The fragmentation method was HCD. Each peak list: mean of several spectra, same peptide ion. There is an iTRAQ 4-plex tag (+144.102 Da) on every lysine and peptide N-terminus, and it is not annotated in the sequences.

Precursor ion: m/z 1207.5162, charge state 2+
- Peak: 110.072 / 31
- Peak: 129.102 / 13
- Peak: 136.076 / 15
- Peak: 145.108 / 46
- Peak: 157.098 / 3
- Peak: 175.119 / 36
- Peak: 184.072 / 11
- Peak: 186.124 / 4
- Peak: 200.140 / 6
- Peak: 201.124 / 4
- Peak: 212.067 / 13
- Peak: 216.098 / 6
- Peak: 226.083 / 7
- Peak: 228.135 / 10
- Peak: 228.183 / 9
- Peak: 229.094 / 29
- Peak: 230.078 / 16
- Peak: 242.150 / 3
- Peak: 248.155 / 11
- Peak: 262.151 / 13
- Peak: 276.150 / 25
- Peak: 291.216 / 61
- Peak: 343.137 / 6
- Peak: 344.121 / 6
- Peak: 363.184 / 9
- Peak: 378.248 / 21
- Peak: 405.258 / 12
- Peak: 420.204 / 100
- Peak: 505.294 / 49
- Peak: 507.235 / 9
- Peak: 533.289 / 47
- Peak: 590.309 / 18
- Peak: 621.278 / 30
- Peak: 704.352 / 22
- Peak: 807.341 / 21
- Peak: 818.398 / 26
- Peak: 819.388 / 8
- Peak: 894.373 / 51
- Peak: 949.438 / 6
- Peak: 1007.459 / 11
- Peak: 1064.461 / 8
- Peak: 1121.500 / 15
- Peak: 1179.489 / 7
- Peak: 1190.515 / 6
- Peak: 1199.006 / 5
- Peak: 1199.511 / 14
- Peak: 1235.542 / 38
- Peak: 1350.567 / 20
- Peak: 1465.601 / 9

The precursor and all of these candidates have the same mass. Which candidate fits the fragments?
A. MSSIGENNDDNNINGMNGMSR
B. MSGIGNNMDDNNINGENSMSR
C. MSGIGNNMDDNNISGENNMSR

Choice C, MSGIGNNMDDNNISGENNMSR. Matches (b and y ions) = 4 for A, 18 for B and 21 for C.

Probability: 99%
Fragment annotation: whole tag = 145.11, y1 = 175.12, int NI-CO = 200.14, int IS = 201.12, int NI = 228.14, int NN = 229.09, int DN = 230.08, a1 = 248.16, y2 = 262.15, b1 = 276.15, int DNN = 344.12, b2 = 363.18, b3 = 420.20, a4 = 505.29, y4 = 507.24, b4 = 533.29, b5 = 590.31, y5 = 621.28, b6 = 704.35, y7 = 807.34, b7 = 818.40, b7+i = 819.39, y8 = 894.37, b8 = 949.44, y9 = 1007.46, b9 = 1064.46, y10 = 1121.50, b10 = 1179.49, p-NH3²⁺ = 1199.01, y11 = 1235.54, y12 = 1350.57, y13 = 1465.60